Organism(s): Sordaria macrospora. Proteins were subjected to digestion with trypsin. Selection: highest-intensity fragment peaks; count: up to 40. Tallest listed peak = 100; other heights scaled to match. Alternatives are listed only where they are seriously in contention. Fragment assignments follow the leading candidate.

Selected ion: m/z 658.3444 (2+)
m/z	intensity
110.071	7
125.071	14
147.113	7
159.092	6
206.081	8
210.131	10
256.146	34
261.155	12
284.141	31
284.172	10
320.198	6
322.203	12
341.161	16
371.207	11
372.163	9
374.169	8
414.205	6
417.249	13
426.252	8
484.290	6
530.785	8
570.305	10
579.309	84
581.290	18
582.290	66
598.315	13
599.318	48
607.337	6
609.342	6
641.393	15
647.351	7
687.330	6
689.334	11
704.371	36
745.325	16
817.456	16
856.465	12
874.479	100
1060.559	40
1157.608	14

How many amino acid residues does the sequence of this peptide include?
The peptide has 12 residues.

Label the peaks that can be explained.
y1 (147.113); y2 (284.172); y3 (371.207); y4 (484.290); y5 (647.351); y6 (704.371); y7 (817.456); y8 (874.479); y9 (1060.559); y9(2+) (530.785); y10 (1157.608); y10(2+) (579.309); y8-H2O (856.465); y10-H2O(2+) (570.305); int. PW-CO (256.146); int. PW (284.141); int. PWG (341.161); H immonium (110.071); W immonium (159.092)

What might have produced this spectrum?
SAPWGLGYLSHK (secure)

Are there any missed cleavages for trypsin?
No site was missed.

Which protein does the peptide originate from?
Uncharacterized protein (SMACR_07479, A0A8S8ZFE8), residues 132 to 143.

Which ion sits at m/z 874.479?
The ion at m/z 874.479 is y8, corresponding to the last 8 residues (GLGYLSHK), charge 1+.